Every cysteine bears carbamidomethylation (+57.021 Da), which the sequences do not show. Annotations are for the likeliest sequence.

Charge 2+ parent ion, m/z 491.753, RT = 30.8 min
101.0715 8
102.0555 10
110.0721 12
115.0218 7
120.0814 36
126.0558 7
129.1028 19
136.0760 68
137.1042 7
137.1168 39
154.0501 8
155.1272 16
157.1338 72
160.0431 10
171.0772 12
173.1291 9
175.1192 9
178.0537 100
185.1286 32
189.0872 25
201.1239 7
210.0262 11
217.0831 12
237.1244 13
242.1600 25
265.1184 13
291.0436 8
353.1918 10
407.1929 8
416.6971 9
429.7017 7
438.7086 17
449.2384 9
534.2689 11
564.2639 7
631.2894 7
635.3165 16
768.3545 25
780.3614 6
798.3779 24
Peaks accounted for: 102.0555: imm. E, 136.0760: imm. Y, 137.1168: y1-H2O, 155.1272: y1, 157.1338: a2, 185.1286: b2, 242.1600: y2, 353.1918: y3-H2O, 449.2384: b4, 534.2689: y4, 635.3165: y5, 780.3614: y6-H2O, 798.3779: y6
Rank 1: ALYTYESK[Label:13C(6)15N(2)] (confidence 0.99)
Chemical formula: C39[13C]6H67N7[15N]2O15; Monoisotopic mass: 981.4899 Da; Share of listed intensity explained: 45%; Backbone bonds with an ion: 5 of 7; Source protein: Nuclear pore complex protein Nup205 (NUP205, Q92621); Residues: 1549-1556; Order not shown by the fragments: A1-L2, Y5-E6

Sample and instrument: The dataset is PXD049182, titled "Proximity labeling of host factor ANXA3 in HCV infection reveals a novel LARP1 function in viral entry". Sample details: organism: Homo sapiens; hepatitis C virus; strain: Huh7.5; material: cell lysate streptavidin pull-down; extract: biotinylated proteins, streptavidin enrichment, in-gel trypsin digest. Protease used: trypsin. The fragmentation method was HCD, and the measurements were made on Q Exactive.